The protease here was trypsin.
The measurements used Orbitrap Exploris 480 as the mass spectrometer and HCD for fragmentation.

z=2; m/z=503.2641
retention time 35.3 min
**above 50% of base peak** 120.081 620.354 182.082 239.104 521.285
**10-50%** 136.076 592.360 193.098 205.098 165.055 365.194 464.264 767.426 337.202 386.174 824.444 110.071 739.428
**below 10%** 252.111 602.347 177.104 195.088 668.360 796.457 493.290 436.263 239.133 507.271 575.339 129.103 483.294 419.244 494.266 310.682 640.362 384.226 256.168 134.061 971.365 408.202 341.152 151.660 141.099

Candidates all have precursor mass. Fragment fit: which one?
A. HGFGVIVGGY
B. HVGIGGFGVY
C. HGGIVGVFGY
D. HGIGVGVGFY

C

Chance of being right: 99%
Ion assignments: immonium H = 110.071, immonium F = 120.081, immonium Y = 136.076, internal FG-CO = 177.104, y1 = 182.082, b2 = 195.088, internal FG = 205.098, y2 = 239.104, b3 = 252.111, internal VGV = 256.168, b7^2+ = 310.682, a4 = 337.202, b4 = 365.194, y3 = 386.174, b5 = 464.264, a6 = 493.290, b6 = 521.285, a7 = 592.360, b7-H2O = 602.347, b7 = 620.354, a8 = 739.428, b8 = 767.426, b9 = 824.444